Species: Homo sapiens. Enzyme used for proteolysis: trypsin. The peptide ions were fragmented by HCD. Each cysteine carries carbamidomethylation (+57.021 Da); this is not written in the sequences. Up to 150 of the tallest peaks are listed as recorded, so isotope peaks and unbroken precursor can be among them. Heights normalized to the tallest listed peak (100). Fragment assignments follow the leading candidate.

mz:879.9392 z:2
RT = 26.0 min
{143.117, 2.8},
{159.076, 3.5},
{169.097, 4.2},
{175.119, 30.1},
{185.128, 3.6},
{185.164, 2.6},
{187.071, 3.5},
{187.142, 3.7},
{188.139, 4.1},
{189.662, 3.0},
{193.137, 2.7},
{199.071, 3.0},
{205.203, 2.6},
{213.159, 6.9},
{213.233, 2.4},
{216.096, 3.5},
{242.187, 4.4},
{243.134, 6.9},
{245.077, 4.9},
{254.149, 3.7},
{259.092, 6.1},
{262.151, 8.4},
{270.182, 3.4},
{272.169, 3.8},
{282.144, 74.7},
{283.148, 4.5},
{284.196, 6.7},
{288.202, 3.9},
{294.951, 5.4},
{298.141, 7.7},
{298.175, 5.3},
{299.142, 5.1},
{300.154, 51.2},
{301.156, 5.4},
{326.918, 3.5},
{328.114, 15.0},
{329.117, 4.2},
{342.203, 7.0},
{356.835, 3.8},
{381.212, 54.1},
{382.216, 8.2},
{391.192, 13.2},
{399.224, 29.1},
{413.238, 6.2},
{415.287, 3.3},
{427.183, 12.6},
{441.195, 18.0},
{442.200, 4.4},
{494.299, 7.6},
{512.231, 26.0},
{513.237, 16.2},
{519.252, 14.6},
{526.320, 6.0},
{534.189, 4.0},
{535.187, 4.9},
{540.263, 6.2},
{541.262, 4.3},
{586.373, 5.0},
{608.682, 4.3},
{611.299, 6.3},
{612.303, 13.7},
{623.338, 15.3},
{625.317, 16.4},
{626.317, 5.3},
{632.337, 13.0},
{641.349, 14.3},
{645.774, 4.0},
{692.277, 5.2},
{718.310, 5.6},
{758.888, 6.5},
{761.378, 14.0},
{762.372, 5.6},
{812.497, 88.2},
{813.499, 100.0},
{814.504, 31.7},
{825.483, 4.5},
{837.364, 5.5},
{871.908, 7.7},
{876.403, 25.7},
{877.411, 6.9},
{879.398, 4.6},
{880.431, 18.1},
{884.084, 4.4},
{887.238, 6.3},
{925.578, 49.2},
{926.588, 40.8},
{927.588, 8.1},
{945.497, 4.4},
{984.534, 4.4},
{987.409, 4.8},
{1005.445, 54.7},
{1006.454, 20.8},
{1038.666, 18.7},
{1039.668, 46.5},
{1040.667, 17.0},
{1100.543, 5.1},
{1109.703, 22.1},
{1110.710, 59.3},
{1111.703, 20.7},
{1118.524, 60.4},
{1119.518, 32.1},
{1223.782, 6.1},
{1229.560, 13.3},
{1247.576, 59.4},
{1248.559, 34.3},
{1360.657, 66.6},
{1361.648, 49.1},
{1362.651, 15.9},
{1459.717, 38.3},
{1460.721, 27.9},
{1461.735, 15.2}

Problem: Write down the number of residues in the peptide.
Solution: Its length is 14 residues.

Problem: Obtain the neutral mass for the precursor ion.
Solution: 1757.864 Da, the result of (m/z minus 1.00728) times 2.

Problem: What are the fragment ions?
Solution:
  175.12 y1 +R
  262.15 y2 +S
  391.19 y3 +E
  519.25 y4 +Q
  632.34 y5 +L
  761.38 y6 +E
  876.40 y7 +D
  1005.45 y8 +E
  1118.52 y9 +L
  1247.58 y10 +E
  1360.66 y11 +L
  1459.72 y12 +V
  300.15 b2 +(ac)-EK
  399.22 b3 +V
  641.35 b5 +LE
  1229.56 y10-18
  282.14 b2-18
  381.21 b3-18
  494.30 b4-18
  623.34 b5-18
  612.30 b10-17^2
  185.16 internal VL-28
  213.16 internal VL
  243.13 internal LE
  245.08 internal ED
  342.20 internal VLE
  283.15 b2-18 M+1
  301.16 b2 M+1
  382.22 b3-18 M+1
  877.41 y7 M+1
  1006.45 y8 M+1
  1119.52 y9 M+1
  1460.72 y12 M+1
  1461.74 y12 M+2

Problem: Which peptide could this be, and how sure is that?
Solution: (ac)-EKVLELEDELQESR
Est. probability: 98%

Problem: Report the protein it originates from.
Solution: Golgin subfamily A member 3 (GOLGA3, Q08378), residues 1081 to 1094.